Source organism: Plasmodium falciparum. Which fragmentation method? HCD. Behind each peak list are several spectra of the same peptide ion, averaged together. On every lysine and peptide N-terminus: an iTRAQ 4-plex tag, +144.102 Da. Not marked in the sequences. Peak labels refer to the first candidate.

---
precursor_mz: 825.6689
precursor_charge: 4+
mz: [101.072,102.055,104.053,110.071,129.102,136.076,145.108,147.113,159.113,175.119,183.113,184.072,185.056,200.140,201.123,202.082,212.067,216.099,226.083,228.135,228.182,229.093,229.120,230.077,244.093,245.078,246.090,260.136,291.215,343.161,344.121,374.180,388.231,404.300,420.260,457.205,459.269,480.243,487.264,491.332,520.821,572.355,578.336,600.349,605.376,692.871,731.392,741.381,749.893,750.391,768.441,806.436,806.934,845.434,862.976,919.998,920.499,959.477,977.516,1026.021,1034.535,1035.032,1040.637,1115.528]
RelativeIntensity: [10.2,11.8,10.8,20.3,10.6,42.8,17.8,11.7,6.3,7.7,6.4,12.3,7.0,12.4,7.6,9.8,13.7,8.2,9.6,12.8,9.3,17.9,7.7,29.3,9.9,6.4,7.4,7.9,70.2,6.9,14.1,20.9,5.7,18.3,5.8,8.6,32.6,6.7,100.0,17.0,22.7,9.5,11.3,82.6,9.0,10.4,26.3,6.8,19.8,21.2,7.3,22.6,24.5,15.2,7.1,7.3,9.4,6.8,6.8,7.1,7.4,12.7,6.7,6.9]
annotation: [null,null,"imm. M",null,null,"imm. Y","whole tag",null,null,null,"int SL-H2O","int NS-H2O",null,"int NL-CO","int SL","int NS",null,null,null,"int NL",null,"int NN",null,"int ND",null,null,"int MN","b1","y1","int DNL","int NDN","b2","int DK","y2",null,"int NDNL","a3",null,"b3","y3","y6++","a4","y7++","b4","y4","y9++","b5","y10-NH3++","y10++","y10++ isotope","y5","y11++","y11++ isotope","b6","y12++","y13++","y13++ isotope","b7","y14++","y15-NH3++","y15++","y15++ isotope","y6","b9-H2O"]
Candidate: DNLIMNNSSVNDNLLNNDDKYNSLK
Probability correct: 0.99
Modified residues: only the fixed ones
Elemental formula: C130[13C]9H227N38[15N]3O49S
Calculated monoisotopic mass: 3298.6465 Da